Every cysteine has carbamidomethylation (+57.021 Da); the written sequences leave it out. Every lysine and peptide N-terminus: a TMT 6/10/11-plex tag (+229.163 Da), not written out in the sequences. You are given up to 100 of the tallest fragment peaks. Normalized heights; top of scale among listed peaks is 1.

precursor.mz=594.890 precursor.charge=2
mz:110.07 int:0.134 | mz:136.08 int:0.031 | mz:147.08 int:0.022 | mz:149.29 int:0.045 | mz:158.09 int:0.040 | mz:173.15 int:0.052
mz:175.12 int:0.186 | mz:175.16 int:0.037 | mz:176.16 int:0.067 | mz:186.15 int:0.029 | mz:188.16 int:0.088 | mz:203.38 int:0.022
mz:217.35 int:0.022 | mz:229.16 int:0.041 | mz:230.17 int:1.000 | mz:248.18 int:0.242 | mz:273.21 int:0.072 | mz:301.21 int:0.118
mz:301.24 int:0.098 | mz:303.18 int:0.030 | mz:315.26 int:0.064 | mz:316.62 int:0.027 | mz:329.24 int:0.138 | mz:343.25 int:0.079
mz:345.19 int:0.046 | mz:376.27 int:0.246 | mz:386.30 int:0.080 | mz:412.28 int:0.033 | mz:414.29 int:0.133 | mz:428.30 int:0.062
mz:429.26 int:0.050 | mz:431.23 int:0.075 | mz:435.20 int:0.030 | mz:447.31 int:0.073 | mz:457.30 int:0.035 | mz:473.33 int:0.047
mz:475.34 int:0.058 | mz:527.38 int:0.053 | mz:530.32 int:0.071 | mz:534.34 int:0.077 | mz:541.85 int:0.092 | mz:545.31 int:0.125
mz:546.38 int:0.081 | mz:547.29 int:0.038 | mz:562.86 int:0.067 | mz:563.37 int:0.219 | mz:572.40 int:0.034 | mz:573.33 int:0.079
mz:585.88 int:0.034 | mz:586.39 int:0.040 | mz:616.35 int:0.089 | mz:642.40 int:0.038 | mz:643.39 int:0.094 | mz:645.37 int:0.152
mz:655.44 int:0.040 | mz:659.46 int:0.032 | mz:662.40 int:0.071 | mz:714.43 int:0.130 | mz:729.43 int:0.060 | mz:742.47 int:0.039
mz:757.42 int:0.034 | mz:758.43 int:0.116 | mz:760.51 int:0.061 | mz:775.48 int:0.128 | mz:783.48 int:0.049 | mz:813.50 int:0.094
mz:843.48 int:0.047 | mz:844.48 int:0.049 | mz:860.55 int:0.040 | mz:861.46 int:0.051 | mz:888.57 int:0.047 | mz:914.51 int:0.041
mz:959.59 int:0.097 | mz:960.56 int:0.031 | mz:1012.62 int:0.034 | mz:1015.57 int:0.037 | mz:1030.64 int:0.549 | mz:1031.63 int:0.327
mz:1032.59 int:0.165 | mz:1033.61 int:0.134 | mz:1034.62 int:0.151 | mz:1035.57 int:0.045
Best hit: AQTLAVK (0.50); else AQTIAVK (0.50)
The sequence fits with Ile and with Leu.
Fragment assignments (top candidate): 230.17 = whole tag | 273.21 = a1 | 301.21 = b1 | 376.27 = y1 | 429.26 = b2 | 475.34 = y2 | 530.32 = b3 | 546.38 = y3 | 585.88 = precursor-H2O(2+) | 586.39 = precursor-H2O(2+)+i | 643.39 = b4 | 659.46 = y4 | 714.43 = b5 | 760.51 = y5 | 813.50 = b6 | 888.57 = y6

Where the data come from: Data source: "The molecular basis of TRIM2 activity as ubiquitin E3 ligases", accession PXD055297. Species in the dataset: Homo sapiens and Mus musculus. Conditions of this sample: method: TMT isobaric labelling, high pH reversed-phase fractionation, nanoLC-MS/MS DDA; fraction: fraction 3. The protein sample was treated with trypsin for digestion. These are HCD spectra.